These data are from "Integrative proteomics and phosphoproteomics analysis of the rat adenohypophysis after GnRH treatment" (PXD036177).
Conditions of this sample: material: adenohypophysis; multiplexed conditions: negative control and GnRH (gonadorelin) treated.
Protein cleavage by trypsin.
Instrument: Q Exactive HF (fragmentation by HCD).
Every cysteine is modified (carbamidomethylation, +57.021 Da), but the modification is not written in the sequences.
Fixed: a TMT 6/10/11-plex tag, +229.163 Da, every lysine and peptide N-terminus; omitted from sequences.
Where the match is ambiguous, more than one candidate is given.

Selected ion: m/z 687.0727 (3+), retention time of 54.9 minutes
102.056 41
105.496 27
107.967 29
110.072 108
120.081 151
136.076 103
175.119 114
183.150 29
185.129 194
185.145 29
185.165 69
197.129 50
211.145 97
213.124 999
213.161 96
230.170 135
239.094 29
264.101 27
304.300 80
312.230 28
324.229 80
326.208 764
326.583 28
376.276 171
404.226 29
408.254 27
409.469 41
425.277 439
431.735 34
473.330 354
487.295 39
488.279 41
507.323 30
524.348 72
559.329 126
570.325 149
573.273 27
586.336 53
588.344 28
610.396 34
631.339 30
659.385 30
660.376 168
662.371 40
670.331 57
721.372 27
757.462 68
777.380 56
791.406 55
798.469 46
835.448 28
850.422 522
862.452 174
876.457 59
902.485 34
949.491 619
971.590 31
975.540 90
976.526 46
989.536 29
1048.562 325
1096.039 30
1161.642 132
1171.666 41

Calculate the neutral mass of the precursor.
2058.196 Da, obtained as 3 × (m/z − 1.00728).

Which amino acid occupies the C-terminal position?
Lysine, written K.

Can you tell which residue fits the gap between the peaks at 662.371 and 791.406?
Observed 129.035, residue mass 129.043, matched to glutamate (E).

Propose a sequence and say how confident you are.
AVFDEAILTIFHPK
Est. probability: 0.99
Other possibilities: n/a

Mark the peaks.
m/z 376.276: y1
m/z 473.330: y2
m/z 610.396: y3
m/z 757.462: y4
m/z 971.590: y6
m/z 662.371: b4
m/z 791.406: b5
m/z 862.452: b6
m/z 975.540: b7
m/z 1171.666: b9-H2O
m/z 102.056: imm. E
m/z 110.072: imm. H
m/z 120.081: imm. F
m/z 230.170: cleaved tag

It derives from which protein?
Ras homolog family member J (Rhoj, Q5RJS2), residues 185 to 198.

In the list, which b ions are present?
b4, b5, b6 and b7.

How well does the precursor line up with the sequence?
Computed m/z 687.0713, giving +2.1 ppm error.